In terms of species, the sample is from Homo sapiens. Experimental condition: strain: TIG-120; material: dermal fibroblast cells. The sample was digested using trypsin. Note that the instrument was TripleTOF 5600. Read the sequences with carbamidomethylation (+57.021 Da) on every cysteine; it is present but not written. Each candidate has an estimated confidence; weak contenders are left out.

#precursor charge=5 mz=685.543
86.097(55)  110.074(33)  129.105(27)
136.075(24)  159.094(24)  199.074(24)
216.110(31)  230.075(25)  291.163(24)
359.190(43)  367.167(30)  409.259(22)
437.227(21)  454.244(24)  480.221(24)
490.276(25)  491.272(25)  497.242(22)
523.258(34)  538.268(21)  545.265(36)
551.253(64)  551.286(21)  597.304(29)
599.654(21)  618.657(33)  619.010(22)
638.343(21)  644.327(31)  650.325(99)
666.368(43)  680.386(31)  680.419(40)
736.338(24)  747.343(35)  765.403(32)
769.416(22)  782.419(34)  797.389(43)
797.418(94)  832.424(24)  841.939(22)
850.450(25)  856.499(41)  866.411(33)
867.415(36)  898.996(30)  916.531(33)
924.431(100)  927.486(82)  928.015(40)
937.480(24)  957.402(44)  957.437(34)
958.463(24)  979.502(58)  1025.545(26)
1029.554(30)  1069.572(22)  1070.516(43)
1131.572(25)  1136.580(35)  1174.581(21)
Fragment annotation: 291.163 -> y3+ | 680.386 -> y6+ | 850.450 -> y15++ | 599.654 -> y16+++ | 927.486 -> y17++ | 618.657 -> y17+++ | 958.463 -> y26+++ | 230.075 -> b2+ | 480.221 -> b4+ | 551.253 -> b5+ | 650.325 -> b6+ | 797.389 -> b7+ | 957.437 -> b8+ | 1070.516 -> b9+ | 736.338 -> b13++ | 841.939 -> y15-NH3++ | 86.097 -> L/I immonium | 110.074 -> H immonium | 136.075 -> Y immonium
Proposed peptide: DNLHAVFCLAENSVGPNATRPDDIHLLYSGK - 90%
Modifications: only the fixed ones
Calculated mass: 3422.6677 Da
Protein match: Probable aminopeptidase NPEPL1 (NPEPL1, Q8NDH3)
Protein's organism: Homo sapiens